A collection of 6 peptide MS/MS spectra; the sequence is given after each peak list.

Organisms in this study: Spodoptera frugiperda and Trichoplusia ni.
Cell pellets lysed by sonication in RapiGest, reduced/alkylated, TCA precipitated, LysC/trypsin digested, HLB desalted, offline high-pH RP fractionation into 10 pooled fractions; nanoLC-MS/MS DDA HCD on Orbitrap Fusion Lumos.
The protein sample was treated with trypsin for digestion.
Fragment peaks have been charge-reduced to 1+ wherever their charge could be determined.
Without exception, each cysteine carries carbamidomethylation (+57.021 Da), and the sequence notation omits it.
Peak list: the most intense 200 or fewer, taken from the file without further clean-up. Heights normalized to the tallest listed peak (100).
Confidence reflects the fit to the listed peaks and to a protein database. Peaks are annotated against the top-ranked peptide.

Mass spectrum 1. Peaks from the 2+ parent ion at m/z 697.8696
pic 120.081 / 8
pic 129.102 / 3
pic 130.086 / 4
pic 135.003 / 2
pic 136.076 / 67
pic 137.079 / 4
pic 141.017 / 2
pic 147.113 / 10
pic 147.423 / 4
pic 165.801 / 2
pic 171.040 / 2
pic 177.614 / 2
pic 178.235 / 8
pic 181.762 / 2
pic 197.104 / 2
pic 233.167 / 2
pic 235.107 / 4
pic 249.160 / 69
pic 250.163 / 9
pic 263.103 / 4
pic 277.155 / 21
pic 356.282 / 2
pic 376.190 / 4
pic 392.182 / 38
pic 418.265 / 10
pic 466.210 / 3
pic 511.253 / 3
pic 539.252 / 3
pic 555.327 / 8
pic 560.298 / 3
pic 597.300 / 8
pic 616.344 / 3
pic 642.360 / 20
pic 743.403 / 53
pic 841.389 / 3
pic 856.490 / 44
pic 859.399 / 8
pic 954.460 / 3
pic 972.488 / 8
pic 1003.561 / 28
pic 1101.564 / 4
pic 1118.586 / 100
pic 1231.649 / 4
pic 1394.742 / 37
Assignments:
147.113 y1 +K
418.265 y4 +SAI
555.327 y5 +H
642.360 y6 +S
743.403 y7 +T
856.490 y8 +L
1003.561 y9 +F
1118.586 y10 +D
616.344 y11^2 +L
277.155 b2 +YL
392.182 b3 +D
539.252 b4 +F
129.102 y1-18
130.086 y1-17
1101.564 y10-17
249.160 a2
511.253 a4
1394.742 p
235.107 internal DF-28
263.103 internal DF
376.190 internal LDF
120.081 F immonium
136.076 Y immonium
137.079 Y immonium M+1
250.163 a2 M+1
Interpretation: YLDFLTSHSAIK
Reliability: near certain, 99%
Modified residues: none; Monoisotopic mass: 1393.7242 Da; Measured neutral mass: 1393.725 Da; Residues whose order the peaks leave open: S9-I11

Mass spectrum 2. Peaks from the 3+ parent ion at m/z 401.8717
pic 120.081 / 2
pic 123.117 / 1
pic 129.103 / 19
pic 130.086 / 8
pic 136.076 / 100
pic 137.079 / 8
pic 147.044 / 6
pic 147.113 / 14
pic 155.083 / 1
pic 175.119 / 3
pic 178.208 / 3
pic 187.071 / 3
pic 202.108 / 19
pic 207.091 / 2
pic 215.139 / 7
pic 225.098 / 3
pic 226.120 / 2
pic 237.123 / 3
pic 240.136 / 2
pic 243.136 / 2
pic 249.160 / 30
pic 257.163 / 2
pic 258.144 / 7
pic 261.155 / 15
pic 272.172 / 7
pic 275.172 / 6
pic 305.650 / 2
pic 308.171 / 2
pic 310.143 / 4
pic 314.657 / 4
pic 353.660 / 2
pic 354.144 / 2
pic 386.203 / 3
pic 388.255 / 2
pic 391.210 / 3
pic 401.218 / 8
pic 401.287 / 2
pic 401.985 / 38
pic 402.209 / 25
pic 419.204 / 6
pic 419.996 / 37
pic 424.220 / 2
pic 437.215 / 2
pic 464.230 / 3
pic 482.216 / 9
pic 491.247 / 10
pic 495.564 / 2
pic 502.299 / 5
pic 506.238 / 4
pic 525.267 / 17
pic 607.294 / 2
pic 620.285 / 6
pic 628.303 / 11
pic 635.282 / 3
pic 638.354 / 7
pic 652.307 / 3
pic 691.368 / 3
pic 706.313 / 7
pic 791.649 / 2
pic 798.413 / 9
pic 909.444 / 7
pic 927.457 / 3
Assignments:
147.113 y1 +K
275.172 y2 +Q
491.247 y4 +SE
628.303 y5 +H
314.657 y5^2
798.413 y7 +GL
927.457 y8 +E
464.230 y8^2
129.103 y1-18
130.086 y1-17
257.163 y2-18
258.144 y2-17
386.203 y3-18
237.123 y4-18^2
305.650 y5-18^2
909.444 y8-18
249.160 a2
187.071 internal EG
215.139 internal IE-28
225.098 internal HS
243.136 internal IE
308.171 internal GLH
354.144 internal HSE
437.215 internal EGLH
136.076 Y immonium
137.079 Y immonium M+1
Interpretation: YIEGLHSEQK
Reliability: near certain, 99%
Modified residues: none; Monoisotopic mass: 1202.5932 Da; Measured neutral mass: 1202.593 Da; Residues whose order the peaks leave open: Y1-I2, G4-L5, S7-E8

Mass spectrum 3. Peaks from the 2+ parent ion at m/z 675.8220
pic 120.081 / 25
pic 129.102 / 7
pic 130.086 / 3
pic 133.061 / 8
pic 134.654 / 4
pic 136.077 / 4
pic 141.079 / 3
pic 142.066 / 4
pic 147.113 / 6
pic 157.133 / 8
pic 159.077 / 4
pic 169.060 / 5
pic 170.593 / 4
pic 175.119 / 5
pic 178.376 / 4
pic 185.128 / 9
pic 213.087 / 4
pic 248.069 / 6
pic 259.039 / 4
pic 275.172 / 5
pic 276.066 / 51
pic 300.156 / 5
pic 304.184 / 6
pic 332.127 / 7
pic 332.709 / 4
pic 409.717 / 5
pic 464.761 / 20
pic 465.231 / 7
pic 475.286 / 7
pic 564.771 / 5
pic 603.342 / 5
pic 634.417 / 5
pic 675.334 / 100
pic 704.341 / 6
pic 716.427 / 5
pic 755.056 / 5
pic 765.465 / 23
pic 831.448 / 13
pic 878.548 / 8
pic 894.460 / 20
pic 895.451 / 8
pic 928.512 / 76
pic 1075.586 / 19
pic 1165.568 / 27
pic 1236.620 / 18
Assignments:
147.113 y1 +K
475.286 y4 +TQV
603.342 y5 +Q
716.427 y6 +L
831.448 y7 +D
928.512 y8 +P
464.761 y8^2
1075.586 y9 +F
276.066 b2 +DC
129.102 y1-18
130.086 y1-17
248.069 a2
213.087 internal PD
120.081 F immonium
Interpretation: DCFPDLQTQVK
Reliability: near certain, 99%
Modified residues: only the fixed ones; Monoisotopic mass: 1349.6286 Da; Measured neutral mass: 1349.629 Da; Residues whose order the peaks leave open: D1-C2, T8-V10

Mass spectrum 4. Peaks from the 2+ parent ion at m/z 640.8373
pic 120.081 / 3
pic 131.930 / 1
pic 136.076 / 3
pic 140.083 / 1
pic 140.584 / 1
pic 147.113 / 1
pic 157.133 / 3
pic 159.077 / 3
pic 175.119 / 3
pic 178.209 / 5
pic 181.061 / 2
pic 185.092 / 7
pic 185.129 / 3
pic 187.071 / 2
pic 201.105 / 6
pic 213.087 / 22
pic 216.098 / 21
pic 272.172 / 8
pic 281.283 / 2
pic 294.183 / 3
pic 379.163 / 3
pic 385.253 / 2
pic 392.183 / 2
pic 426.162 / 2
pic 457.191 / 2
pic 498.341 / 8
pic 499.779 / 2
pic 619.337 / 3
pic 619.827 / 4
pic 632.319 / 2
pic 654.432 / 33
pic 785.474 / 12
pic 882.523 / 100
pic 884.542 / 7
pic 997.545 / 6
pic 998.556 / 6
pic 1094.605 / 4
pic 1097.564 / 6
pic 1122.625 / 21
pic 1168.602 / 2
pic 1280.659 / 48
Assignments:
175.119 y1 +R
272.172 y2 +P
385.253 y3 +I
498.341 y4 +I
654.432 y6 +GV
785.474 y7 +M
882.523 y8 +P
997.545 y9 +D
1094.605 y10 +P
187.071 b2 +DA
159.077 a2
632.319 p-17^2
185.092 internal PD-28
213.087 internal PD
998.556 y9 M+1
Interpretation: DAPDPMGVIIPR
Reliability: near certain, 99%
Modified residues: none; Monoisotopic mass: 1279.6595 Da; Measured neutral mass: 1279.660 Da; Residues whose order the peaks leave open: D1-A2, G7-V8

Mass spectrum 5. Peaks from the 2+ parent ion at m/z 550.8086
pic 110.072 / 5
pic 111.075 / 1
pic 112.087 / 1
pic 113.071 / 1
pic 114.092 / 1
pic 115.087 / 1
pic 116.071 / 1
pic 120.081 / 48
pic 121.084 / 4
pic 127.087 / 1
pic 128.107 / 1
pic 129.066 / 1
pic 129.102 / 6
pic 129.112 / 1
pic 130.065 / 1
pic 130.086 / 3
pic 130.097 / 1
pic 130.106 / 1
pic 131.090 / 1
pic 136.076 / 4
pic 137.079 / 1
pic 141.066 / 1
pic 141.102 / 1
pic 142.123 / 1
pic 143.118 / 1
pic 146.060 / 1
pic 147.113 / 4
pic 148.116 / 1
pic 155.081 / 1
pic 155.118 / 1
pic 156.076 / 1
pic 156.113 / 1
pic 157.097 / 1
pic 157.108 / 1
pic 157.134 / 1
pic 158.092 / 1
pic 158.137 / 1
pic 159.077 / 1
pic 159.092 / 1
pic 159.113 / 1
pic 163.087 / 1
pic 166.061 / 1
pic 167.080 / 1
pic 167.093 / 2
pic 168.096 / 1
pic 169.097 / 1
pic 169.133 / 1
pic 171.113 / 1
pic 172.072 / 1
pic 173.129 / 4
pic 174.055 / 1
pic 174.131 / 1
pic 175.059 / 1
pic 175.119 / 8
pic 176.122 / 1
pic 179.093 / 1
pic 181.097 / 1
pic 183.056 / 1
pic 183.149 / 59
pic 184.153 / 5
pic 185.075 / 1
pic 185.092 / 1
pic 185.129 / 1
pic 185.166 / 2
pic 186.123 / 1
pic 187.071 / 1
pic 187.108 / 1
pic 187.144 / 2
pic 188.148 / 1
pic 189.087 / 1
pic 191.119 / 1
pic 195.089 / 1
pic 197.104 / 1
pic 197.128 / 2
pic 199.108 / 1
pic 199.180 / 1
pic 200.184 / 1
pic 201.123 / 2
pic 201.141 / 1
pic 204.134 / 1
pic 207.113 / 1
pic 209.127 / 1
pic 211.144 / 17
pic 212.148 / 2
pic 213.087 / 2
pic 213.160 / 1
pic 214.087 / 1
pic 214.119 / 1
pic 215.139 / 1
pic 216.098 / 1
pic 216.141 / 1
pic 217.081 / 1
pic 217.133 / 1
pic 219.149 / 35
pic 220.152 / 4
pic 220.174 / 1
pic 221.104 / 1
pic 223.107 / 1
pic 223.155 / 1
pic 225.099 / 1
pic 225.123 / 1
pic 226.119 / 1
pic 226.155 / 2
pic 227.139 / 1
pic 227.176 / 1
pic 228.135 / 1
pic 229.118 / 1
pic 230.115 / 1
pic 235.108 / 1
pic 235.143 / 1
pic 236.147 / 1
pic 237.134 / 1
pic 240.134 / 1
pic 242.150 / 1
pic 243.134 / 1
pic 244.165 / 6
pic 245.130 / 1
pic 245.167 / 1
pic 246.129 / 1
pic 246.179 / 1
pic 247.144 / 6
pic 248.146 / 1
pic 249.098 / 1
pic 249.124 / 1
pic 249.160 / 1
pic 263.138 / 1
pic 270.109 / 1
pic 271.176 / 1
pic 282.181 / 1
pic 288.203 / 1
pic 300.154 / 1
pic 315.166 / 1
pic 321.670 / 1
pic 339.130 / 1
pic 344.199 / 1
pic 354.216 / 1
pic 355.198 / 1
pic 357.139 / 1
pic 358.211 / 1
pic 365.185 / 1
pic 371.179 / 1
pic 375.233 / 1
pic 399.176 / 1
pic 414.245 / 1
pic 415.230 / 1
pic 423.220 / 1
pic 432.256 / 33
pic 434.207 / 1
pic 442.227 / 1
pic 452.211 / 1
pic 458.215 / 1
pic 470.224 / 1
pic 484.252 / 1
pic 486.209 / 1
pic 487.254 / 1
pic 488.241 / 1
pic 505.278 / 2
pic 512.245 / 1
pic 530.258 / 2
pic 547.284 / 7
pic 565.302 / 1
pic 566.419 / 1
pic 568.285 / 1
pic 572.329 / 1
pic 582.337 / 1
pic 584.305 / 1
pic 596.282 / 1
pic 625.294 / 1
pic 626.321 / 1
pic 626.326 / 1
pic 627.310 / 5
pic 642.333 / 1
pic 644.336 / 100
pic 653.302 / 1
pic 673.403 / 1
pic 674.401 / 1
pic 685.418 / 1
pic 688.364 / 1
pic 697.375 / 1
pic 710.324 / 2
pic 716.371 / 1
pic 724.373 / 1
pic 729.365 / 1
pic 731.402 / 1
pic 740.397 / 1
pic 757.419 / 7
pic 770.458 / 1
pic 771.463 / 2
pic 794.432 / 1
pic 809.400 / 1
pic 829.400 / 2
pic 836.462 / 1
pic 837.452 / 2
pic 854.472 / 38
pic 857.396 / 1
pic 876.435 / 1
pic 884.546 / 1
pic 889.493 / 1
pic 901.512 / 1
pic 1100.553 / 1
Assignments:
175.119 y1 +R
288.203 y2 +L
375.233 y3 +S
432.256 y4 +G
547.284 y5 +D
644.336 y6 +P
757.419 y7 +L
854.472 y8 +P
247.144 b2 +FV
344.199 b3 +P
157.108 y1-18
158.092 y1-17
271.176 y2-17
358.211 y3-17
414.245 y4-18
415.230 y4-17
530.258 y5-17
626.326 y6-18
627.310 y6-17
740.397 y7-17
836.462 y8-18
837.452 y8-17
219.149 a2
169.133 internal VP-28
173.129 internal SL-28
183.149 internal PL-28
185.092 internal PD-28
197.128 internal VP
201.123 internal SL
211.144 internal PL
213.087 internal PD
270.109 internal PDG
357.139 internal PDGS
470.224 internal PDGSL
112.087 R-17 immonium
120.081 F immonium
129.112 R immonium
121.084 F immonium M+1
174.131 internal SL-28 M+1
176.122 y1 M+1
184.153 internal PL-28 M+1
212.148 internal PL M+1
220.152 a2 M+1
248.146 b2 M+1
Interpretation: FVPLPDGSLR
Reliability: near certain, 99%
Modified residues: none; Monoisotopic mass: 1099.6026 Da; Measured neutral mass: 1099.603 Da; Residues whose order the peaks leave open: F1-V2

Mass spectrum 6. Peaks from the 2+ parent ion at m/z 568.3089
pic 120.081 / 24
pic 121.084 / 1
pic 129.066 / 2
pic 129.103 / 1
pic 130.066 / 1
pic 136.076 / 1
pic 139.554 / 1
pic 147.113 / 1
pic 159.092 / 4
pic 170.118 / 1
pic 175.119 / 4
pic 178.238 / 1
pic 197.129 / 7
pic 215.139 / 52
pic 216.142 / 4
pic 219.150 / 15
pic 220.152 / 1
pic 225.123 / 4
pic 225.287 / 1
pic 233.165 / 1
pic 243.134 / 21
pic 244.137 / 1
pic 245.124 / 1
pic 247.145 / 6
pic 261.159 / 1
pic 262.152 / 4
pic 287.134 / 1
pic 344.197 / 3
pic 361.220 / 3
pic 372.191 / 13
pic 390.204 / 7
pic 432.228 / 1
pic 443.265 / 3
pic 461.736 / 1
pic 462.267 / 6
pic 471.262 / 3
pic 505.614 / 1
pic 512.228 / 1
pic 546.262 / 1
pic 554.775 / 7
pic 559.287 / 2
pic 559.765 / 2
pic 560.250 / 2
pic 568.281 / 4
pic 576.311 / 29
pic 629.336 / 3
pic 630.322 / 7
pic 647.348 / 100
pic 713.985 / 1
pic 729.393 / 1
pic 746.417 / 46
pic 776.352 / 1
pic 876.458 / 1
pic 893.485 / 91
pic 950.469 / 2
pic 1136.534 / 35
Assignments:
175.119 y1 +R
262.152 y2 +S
361.220 y3 +V
462.267 y4 +T
576.311 y5 +N
647.348 y6 +A
746.417 y7 +V
893.485 y8 +F
243.134 b2 +EI
390.204 b3 +F
245.124 y2-17
344.197 y3-17
559.287 y5-17
629.336 y6-18
630.322 y6-17
729.393 y7-17
876.458 y8-17
225.123 b2-18
372.191 b3-18
471.262 b4-18
215.139 a2
219.150 internal FV-28
233.165 internal IF-28
247.145 internal FV
261.159 internal IF
287.134 internal ANT
432.228 internal FVAN
120.081 F immonium
121.084 F immonium M+1
216.142 a2 M+1
220.152 internal FV-28 M+1
244.137 b2 M+1
Interpretation: EIFVANTVSR
Reliability: near certain, 99%
Modified residues: none; Monoisotopic mass: 1134.6033 Da; Measured neutral mass: 1134.603 Da; Residues whose order the peaks leave open: E1-I2